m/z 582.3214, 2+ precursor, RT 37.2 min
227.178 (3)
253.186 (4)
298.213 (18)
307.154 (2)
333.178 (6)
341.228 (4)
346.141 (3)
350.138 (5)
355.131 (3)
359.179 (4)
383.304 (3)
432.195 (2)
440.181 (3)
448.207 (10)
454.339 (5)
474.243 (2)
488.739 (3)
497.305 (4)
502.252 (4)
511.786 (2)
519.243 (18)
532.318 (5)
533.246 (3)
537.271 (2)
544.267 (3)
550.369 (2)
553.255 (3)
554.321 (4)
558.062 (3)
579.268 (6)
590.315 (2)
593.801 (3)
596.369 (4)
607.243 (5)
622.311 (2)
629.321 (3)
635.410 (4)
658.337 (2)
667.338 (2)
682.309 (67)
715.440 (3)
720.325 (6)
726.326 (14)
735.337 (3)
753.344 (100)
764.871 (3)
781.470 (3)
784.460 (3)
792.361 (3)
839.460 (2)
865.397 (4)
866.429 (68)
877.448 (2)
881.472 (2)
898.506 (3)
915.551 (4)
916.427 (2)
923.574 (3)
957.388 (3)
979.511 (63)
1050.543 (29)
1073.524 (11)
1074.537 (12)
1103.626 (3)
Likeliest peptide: IALLAYADGEK
Conf.: 99%
PTMs: none
Formula: C53H86N12O17
Theoretical neutral mass: 1162.6234 Da
Precursor mass error: +4.2 ppm
Explained intensity: 67%
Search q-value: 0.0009
Protein: Large ribosomal subunit protein uL2 (rplB, A5FMZ7)
Location: 91-101
Organism: Flavobacterium johnsoniae
Measured neutral mass: 1162.628 Da
Cleavage: one end was not made by the enzyme
Order not fixed by the main ion series: G9-K11
Peak labels:
y3	333.178
y4	448.207
y5	519.243
y6	682.309
y7	753.344
y8	866.429
y9	979.511
y10	1050.543
b3	298.213
y7-H2O	735.337
internal-LL	227.178
internal-YAD	350.138

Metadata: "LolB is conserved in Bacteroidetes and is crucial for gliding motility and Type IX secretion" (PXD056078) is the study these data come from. Source organism: Flavobacterium johnsoniae. Outer membrane fractions of Flavobacterium johnsoniae wild type and lolA1 or lolB1 deletion strains grown in rich CYE medium were compared by label-free proteomics. The aim was to see which outer membrane proteins and lipoproteins, especially gliding and Type IX secretion components, depend on LolA1 and LolB1. The digest was prepared with trypsin. Source instrument: timsTOF Pro.